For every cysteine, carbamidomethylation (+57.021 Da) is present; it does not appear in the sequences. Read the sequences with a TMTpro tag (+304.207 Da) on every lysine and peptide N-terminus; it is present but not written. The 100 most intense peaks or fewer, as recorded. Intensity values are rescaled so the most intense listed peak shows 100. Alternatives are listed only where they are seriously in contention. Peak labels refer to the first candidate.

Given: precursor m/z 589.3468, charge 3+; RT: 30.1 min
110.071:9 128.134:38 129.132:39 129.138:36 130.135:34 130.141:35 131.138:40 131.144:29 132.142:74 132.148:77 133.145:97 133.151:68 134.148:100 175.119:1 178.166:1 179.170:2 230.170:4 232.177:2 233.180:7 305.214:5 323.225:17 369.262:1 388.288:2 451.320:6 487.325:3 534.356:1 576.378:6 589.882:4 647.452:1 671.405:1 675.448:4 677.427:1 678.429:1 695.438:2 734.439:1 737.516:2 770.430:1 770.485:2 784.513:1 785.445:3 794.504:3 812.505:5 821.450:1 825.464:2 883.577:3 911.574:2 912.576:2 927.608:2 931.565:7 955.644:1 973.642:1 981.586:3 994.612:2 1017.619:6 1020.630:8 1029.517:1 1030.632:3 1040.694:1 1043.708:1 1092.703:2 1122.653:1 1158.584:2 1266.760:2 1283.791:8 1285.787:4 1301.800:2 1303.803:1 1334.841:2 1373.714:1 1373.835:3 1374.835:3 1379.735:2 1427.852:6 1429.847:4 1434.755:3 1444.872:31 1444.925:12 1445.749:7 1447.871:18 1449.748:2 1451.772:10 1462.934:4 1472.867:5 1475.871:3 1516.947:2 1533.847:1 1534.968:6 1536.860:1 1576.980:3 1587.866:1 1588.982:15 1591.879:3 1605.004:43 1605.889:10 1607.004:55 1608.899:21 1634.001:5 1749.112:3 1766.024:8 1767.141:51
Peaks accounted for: tag reporter at 128.134, tag reporter at 129.132, tag reporter at 129.138, tag reporter at 130.135, tag reporter at 130.141, tag reporter at 131.138, tag reporter at 131.144, tag reporter at 132.142, tag reporter at 132.148, tag reporter at 133.145, tag reporter at 133.151, tag reporter at 134.148, whole tag at 305.214, b1^2 at 369.262, y1 at 451.320, y3 at 671.405, b1 at 737.516, y4 at 785.445, b3 at 981.586, y6 at 1029.517, precursor at 1766.024
Leading candidate: KEDNGYK
Probability correct: 90%
Next best: nothing close
PTMs: only the fixed ones
Precursor error: -0.3 ppm
Matched intensity: 59%
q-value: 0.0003

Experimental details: The analysed material came from Rattus norvegicus. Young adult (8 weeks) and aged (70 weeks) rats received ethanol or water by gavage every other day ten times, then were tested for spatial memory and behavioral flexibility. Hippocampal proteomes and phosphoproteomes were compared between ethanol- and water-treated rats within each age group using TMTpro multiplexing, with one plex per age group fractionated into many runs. Recorded for this sample: material: hippocampus; time: aged (70 weeks old at start); tmt mix: ethanol gavage and water gavage rats; fraction: 17. The sample was digested using trypsin. Which instrument? Q Exactive HF.